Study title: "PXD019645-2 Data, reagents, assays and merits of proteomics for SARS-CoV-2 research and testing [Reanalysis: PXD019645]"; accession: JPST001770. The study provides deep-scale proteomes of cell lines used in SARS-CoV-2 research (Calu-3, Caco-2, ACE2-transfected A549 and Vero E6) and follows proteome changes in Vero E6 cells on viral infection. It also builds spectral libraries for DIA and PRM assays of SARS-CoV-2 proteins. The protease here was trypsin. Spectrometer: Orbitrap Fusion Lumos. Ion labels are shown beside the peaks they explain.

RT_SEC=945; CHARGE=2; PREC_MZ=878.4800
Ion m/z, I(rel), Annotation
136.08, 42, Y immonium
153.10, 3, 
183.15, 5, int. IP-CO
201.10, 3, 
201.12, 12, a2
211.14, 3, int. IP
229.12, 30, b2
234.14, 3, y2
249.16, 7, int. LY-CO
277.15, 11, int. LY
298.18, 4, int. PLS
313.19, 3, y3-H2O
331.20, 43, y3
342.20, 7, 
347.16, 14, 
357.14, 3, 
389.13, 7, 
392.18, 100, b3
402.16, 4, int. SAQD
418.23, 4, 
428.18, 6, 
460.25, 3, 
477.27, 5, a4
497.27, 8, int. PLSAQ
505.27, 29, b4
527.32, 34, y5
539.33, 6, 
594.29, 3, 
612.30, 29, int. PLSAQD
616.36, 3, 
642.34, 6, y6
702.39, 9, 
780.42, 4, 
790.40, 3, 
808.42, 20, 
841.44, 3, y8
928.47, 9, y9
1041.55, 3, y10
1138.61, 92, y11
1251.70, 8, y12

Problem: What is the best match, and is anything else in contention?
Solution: DLYLIPLSAQDPVPSK
Reliability: almost certain, 99%

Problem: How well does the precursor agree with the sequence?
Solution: The mass error is 0.0 ppm, as the calculated m/z is 878.4800.

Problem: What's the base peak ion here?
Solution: The peak at m/z 392.18 comes from b3, that is, the first 3 residues (DLY), charge 1+.